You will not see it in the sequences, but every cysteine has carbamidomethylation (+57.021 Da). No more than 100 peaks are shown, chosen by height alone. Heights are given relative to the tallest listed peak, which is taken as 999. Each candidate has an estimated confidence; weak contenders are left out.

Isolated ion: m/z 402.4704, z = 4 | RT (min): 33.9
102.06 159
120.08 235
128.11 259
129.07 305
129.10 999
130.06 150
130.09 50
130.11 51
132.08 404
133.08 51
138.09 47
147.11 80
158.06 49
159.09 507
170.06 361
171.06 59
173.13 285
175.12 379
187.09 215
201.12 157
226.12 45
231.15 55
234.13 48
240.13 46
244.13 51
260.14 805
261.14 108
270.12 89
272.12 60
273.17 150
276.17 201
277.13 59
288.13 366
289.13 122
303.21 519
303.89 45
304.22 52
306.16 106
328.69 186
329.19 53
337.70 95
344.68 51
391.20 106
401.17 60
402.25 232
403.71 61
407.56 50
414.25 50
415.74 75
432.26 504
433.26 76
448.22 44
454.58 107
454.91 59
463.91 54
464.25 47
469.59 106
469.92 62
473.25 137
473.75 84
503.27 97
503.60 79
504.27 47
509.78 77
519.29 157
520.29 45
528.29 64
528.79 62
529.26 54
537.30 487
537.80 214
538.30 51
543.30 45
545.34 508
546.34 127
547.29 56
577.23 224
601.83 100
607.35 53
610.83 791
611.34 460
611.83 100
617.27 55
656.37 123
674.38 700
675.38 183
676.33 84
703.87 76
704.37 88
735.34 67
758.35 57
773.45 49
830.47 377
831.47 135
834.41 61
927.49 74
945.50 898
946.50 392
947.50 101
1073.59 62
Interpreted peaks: Imm-E = 102.06, Imm-F = 120.08, Imm-W = 159.09, a2 = 173.13, y1 = 175.12, b2 = 201.12, internal KD = 244.13, internal TW-CO = 260.14, internal TW-CO+i = 261.14, internal TW-H2O = 270.12, internal DGV = 272.12, y4^2 = 273.17, internal FK = 276.17, internal TW = 288.13, y2 = 303.21, y2+i = 304.22, y5-H2O^2 = 328.69, y5-H2O^2+i = 329.19, y5^2 = 337.70, internal FKD = 391.20, internal DGVE = 401.17, y10^3 = 407.56, y3-H2O = 414.25, y7^2 = 415.74, y3 = 432.26, y3+i = 433.26, internal FKDG = 448.22, y11^3 = 469.59, y11^3+i = 469.92, y8^2 = 473.25, y8^2+i = 473.75, y12^3 = 503.27, y12^3+i = 503.60, y9-H2O^2 = 528.29, y9-H2O^2+i = 528.79, y9^2 = 537.30, y9^2+i = 537.80, y9^2+2i = 538.30, y4 = 545.34, y4+i = 546.34, y10-H2O^2 = 601.83, y10^2 = 610.83, y10^2+i = 611.34, y10^2+2i = 611.83, y5-H2O = 656.37, y5 = 674.38, y5+i = 675.38, y11^2 = 703.87, y11^2+i = 704.37, y6 = 773.45, y7 = 830.47, y7+i = 831.47, b7 = 834.41, y8-H2O = 927.49, y8 = 945.50, y8+i = 946.50, y8+2i = 947.50, y9 = 1073.59
Rank 1: VTWFKDGVEIEKR - very strong
Mass error: +0.6 ppm
Bonds covered: 12 of 12
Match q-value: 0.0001
Taxon: Homo sapiens
Residues the ladder does not order: none

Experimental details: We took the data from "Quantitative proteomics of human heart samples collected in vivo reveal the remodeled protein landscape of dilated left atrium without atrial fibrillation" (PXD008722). Sample from Homo sapiens. Experimental condition: material: right atrium biopsy; clinical group: mitral valve regurgitation; fraction: 10. enzyme=trypsin. MS instrument: Q Exactive | fragmentation: HCD.